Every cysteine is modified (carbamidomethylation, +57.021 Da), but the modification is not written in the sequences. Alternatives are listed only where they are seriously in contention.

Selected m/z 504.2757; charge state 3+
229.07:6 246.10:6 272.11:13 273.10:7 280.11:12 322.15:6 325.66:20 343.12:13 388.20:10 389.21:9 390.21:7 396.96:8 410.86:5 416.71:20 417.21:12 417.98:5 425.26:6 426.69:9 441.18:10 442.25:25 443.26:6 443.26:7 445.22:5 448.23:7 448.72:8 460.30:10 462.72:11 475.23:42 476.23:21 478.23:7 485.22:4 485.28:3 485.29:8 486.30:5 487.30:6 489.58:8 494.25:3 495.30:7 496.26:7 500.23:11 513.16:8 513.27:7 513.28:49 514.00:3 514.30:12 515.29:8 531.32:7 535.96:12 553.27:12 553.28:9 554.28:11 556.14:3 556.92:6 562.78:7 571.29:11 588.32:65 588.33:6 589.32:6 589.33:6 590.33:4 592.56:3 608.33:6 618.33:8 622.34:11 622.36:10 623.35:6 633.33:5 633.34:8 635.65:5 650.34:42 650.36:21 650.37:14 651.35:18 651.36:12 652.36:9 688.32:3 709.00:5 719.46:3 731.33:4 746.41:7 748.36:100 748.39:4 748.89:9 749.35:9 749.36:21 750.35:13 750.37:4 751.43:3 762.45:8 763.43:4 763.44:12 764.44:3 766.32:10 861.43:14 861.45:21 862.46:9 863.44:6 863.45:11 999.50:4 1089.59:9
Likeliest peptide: RLTAAHICISVGGR
P(correct): 99%
Alternative assignments: n/a
Chemical formula: C63H111N23O18S
Precursor mass error: -9.6 ppm
Intensity explained: 45%
Protein match: thioredoxin-disulfide reductase (NADPH) (ntr2, W8VZ54)
Order taken from the database: R1-A4, V11-R14
Fragment assignments:
- 272.11: y3-NH3
- 325.66: b6++
- 388.20: y4
- 425.26: b4-NH3
- 442.25: b4
- 443.26: b4 13C
- 462.72: b8++
- 475.23: y5
- 495.30: b5-H2O
- 496.26: b5-NH3
- 500.23: y9++
- 513.28: b5
- 553.27: b10-H2O++
- 571.29: y6-NH3 or y11++
- 588.32: y6
- 622.34: a6
- 633.34: b6-NH3
- 650.34: b6
- 748.36: y7
- 763.44: b7
- 764.44: b7 13C
- 861.45: y8
- 862.46: y8 13C

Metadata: Species: Euglena gracilis. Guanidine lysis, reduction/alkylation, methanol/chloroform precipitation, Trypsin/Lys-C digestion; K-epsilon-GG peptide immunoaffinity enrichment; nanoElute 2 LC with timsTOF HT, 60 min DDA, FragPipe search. Protein cleavage by trypsin. MS2 resolution: low (0.5 m/z tolerance).